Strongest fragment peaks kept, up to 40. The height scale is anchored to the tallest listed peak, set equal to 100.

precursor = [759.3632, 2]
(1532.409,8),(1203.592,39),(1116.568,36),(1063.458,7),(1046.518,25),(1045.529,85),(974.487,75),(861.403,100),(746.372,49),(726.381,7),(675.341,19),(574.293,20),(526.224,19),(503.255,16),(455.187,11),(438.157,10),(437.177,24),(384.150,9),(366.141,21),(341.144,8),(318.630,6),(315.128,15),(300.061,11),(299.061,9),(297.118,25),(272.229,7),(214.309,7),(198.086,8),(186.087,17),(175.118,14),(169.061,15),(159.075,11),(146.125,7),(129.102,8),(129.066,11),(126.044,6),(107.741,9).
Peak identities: y8 at 861.403 | y10 at 1045.529 | y9 at 974.487 | y7 at 746.372 | y12 at 1203.592 | y11 at 1116.568 | b3-H2O at 297.118 | y5 at 574.293 | y6 at 675.341 | b6-H2O at 526.224 | int. GQ at 186.087 | y4 at 503.255 | b3 at 315.128 | b2-H2O at 169.061 | y1 at 175.118 | b5-H2O at 455.187 | a2 at 159.075 | b4-H2O at 384.150
Candidate sequences:
1. EGQSAAIDATAAQER [high, 99%]
Elemental formula: C60H100N20O26
Calculated mass: 1516.7118 Da
Mass error: +0.1 ppm
Cleavages seen: 10 of 14
Species: Aspergillus brasiliensis
Stretches of unproven order: E1-Q3, A12-E14

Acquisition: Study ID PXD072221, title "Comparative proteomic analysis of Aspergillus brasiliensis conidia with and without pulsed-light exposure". The sample originates from Aspergillus brasiliensis CBS 101740. Conditions of this sample: strain: CBS 101740; material: conidia; treatment: pulsed light; dose: 1.24 J/cm2. For digestion, trypsin was used. The mass spectrometer was Q Exactive HF.